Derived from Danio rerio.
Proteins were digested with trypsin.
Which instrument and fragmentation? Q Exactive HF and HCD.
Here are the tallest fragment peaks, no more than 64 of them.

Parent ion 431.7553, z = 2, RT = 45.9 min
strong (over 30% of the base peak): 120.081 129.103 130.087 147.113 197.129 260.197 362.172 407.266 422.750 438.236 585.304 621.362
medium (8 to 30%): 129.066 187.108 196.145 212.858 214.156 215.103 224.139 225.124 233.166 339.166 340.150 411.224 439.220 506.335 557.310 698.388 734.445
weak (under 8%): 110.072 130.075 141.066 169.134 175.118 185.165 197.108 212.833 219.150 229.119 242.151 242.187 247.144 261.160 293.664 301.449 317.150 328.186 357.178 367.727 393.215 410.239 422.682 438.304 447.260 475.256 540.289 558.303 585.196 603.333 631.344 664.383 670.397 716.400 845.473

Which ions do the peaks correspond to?
y1 +K (147.113); y2 +I (260.197); y3 +F (407.266); y4 +V (506.335); y5 +D (621.362); y6 +L (734.445); y6²⁺ (367.727); b2 +QL (242.151); b3 +D (357.178); b6 +VFI (716.400); y1-H2O (129.103); y1-NH3 (130.087); y2-H2O (242.187); b2-H2O (224.139); b2-NH3 (225.124); b3-H2O (339.166); b3-NH3 (340.150); b4-H2O (438.236); b4-NH3 (439.220); b5-H2O (585.304); b6-H2O (698.388); a2 (214.156); precursor-H2O²⁺ (422.750); internal DV-CO (187.108); internal DV (215.103); internal VF-CO (219.150); internal LD (229.119); internal FI-CO (233.166); internal VF (247.144); internal FI (261.160); internal LDV (328.186); internal DVF (362.172); internal LDVF (475.256); immonium F (120.081)

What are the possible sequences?
QLDVFIK (confidence 99%)

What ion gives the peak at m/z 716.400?
Peak at m/z 716.400, assigned b6: the first 6 residues (QLDVFI), charge 1+.

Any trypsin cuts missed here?
There are none.